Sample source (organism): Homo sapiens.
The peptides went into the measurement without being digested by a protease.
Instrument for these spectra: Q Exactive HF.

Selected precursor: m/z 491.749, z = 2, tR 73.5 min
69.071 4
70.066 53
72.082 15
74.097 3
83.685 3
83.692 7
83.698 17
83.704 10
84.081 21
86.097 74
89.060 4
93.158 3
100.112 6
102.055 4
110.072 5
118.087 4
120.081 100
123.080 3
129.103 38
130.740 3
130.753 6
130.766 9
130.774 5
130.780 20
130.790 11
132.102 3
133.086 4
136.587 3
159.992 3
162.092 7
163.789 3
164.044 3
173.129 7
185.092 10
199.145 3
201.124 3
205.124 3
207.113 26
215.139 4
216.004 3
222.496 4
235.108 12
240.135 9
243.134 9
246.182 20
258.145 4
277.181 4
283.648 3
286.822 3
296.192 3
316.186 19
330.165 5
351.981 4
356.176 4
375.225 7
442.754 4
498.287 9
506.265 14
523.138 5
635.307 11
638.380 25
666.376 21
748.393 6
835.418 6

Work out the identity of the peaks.
118.087 y1 +V, 246.182 y2 +K, 375.225 y3 +E, 506.265 y4 +M, 635.307 y5 +E, 748.393 y6 +I, 835.418 y7 +S, 235.108 b2 +FS, 207.113 a2, 173.129 int(SI-CO), 201.124 int(SI), 215.139 int(IE-CO), 240.135 int(EK-H2O), 243.134 int(IE), 258.145 int(EK), 330.165 int(SIE), 72.082 immonium V, 84.081 immonium K-NH3, 86.097 immonium L/I, 102.055 immonium E, 120.081 immonium F

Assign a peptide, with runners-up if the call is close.
FSIEMEKV
Confidence in the match: 0.99

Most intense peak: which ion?
m/z 120.081 is immonium F: the immonium ion of phenylalanine.

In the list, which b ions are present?
b2.

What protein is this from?
Nuclear receptor coactivator 4 (NCOA4, Q13772), residues 281 to 288.

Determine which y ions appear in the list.
y1, y2, y3, y4, y5, y6 and y7.